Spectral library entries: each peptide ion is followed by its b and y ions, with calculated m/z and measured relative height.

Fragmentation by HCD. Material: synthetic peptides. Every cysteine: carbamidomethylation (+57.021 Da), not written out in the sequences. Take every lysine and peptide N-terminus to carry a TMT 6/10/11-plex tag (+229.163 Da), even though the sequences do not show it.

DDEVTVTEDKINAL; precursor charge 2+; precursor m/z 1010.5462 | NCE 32
-----
460.2241:1.000 b2
944.9988:0.967 b13 2+
795.9168:0.789 b10 2+
787.5239:0.745 y5
589.2667:0.733 b3
909.4803:0.711 b12 2+
688.3351:0.689 b4
852.4588:0.667 b11 2+
1233.5684:0.500 b9
888.4512:0.456 b6
1132.6411:0.456 y8
345.1971:0.433 b1
1332.7572:0.389 y10
789.3828:0.378 b5
838.4512:0.200 y13 2+
1031.5934:0.167 y7
1231.7096:0.144 y9
-----

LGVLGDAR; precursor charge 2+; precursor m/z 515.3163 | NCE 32
-----
246.1561:1.000 y2
784.4766:0.750 b6
499.3441:0.140 b3
343.2543:0.070 b1
175.1190:0.060 y1
612.4282:0.050 b4
687.3784:0.050 y7
400.2757:0.030 b2
669.4497:0.030 b5
855.5137:0.030 b7
531.2885:0.010 y5
-----

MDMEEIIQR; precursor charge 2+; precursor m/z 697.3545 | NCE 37
-----
865.3633:1.000 b5
175.1190:0.490 y1
978.4474:0.470 b6
918.4713:0.460 y7
476.2376:0.430 b2
736.3207:0.340 b4
529.3456:0.220 y4
1033.4983:0.190 y8
361.2107:0.150 b1
658.3882:0.150 y5
1091.5315:0.150 b7
607.2781:0.140 b3
303.1775:0.090 y2
787.4308:0.080 y6
416.2616:0.060 y3
-----

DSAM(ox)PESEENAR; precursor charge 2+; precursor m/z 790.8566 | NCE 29
-----
345.1971:1.000 b1
650.3017:0.540 b4
360.1990:0.440 y3
503.2663:0.420 b3
175.1190:0.410 y1
931.4116:0.400 y8
705.3162:0.350 y6
489.2416:0.330 y4
432.2292:0.280 b2
876.3970:0.150 b6
1236.5161:0.120 y11
246.1561:0.110 y2
1221.5143:0.070 b9
1092.4717:0.060 b8
618.2842:0.050 y5
1078.4470:0.050 y9
963.4291:0.030 b7
1406.5944:0.030 b11
834.3588:0.020 y7
1149.4841:0.020 y10
1335.5573:0.020 b10
466.2094:0.010 y8 2+
747.3544:0.010 b5
-----

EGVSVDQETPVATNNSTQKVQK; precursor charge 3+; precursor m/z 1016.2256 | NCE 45
-----
816.4301:1.000 b6
602.3347:0.780 b4
515.3027:0.670 b3
416.2343:0.600 b2
359.2128:0.440 b1
701.4031:0.340 b5
376.2757:0.300 y1
944.4886:0.300 b7
1073.5312:0.280 b8
504.3343:0.270 y2
1174.5789:0.120 b9
603.4027:0.110 y3
960.6606:0.090 y4
1088.7192:0.040 y5
1189.7668:0.040 y6
1276.7990:0.040 y7
1370.7001:0.030 b11
638.9031:0.020 y7 2+
752.9460:0.020 y9 2+
937.0490:0.020 y13 2+
1173.6368:0.020 y17 2+
1504.8848:0.020 y9
480.8340:0.010 y4 2+
838.9884:0.010 y11 2+
1441.7372:0.010 b12
1605.9325:0.010 y10
-----

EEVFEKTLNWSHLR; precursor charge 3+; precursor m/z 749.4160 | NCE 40
-----
175.1190:1.000 y1
488.2554:0.470 b2
359.2128:0.400 b1
774.9373:0.330 b9 2+
717.9159:0.320 b8 2+
587.3238:0.310 b3
734.3922:0.210 b4
925.5002:0.200 y7
911.4930:0.170 b11 2+
1026.5480:0.170 y8
512.2939:0.160 y4
661.3738:0.160 b7 2+
1036.5645:0.160 b13 2+
863.4348:0.150 b5
288.2030:0.140 y2
812.4162:0.140 y6
610.8500:0.130 b6 2+
692.4066:0.130 y9 2+
830.4620:0.130 y11 2+
698.3733:0.120 y5
944.5176:0.110 y13 2+
425.2619:0.100 y3
879.9963:0.100 y12 2+
-----

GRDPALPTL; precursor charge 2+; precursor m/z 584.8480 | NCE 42
-----
330.2024:1.000 y3
233.1496:0.768 y2
420.2505:0.640 b6 2+
558.3197:0.593 b3
726.4033:0.500 y7
839.4937:0.407 b6
468.7769:0.360 b7 2+
443.2864:0.279 y4
328.1899:0.151 b4 2+
519.3007:0.105 b8 2+
655.3725:0.105 b4
132.1019:0.081 y1
287.1917:0.047 b1
611.3763:0.035 y6
-----

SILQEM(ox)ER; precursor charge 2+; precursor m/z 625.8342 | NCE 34
-----
175.1190:1.000 y1
317.2022:0.450 b1
543.3704:0.430 b3
430.2863:0.400 b2
800.4716:0.340 b5
671.4290:0.290 b4
451.1969:0.190 y3
304.1616:0.170 y2
821.3822:0.060 y6
934.4662:0.050 y7
708.2981:0.040 y5
947.5070:0.040 b6
580.2396:0.030 y4
-----